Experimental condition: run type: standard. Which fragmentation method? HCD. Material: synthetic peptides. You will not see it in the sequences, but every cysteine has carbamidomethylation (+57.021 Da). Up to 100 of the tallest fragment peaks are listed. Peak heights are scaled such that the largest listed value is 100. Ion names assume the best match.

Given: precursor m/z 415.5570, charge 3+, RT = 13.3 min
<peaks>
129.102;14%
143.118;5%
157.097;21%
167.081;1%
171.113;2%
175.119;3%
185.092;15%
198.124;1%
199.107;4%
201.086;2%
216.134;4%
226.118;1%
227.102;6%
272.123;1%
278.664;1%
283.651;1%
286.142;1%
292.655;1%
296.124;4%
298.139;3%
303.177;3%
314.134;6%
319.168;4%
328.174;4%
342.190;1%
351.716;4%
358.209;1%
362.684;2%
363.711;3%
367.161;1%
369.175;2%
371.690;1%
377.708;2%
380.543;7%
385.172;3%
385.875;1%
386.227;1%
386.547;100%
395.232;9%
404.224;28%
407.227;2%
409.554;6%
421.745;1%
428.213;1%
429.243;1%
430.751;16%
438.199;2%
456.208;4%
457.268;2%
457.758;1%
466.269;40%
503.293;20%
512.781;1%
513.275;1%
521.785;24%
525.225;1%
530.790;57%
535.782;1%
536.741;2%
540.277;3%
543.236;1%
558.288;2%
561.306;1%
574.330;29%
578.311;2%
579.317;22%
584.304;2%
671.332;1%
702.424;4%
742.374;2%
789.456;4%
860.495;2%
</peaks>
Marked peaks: 175.119 y1 +R, 303.177 y2 +Q, 404.224 y3 +T, 503.293 y4 +V, 574.330 y5 +A, 702.424 y6 +K, 351.716 y6++, 789.456 y7 +S, 395.232 y7++, 860.495 y8 +A, 430.751 y8++, 466.269 y9++ +A, 530.790 y10++ +E, 579.317 y11++ +P, 386.547 y11+++, 185.092 b2 +SP, 314.134 b3 +E, 385.172 b4 +A, 456.208 b5 +A, 543.236 b6 +S, 671.332 b7 +K, 742.374 b8 +A, 371.690 b8++, 535.782 b11++ +VTQ, 278.664 y5-H2O++, 386.227 y7-H2O++, 421.745 y8-H2O++, 457.268 y9-H2O++, 457.758 y9-NH3++, 521.785 y10-H2O++, 167.081 b2-H2O, 296.124 b3-H2O, 367.161 b4-H2O, 438.199 b5-H2O, 525.225 b6-H2O, 362.684 b8-H2O++, 157.097 a2, 286.142 a3, 428.213 a5, 409.554 prec-H2O+++, 143.118 internal-AV-CO, 171.113 internal-AV, 198.124 internal-SK-H2O, 199.107 internal-PE-CO, 201.086 internal-EA, 216.134 internal-SK, 227.102 internal-PE, 272.123 internal-EAA, 298.139 internal-PEA, 358.209 internal-AASK, 369.175 internal-PEAA, 584.304 internal-PEAASK
Peptide call: SPEAASKAVTQR
How sure: very strong, 99%
Not ruled out: n/a
Mods: none | Theoretical neutral mass: 1243.6521 Da | Share of listed intensity explained: 90% | Cleavages seen: 11 of 11 | Order taken from the database: none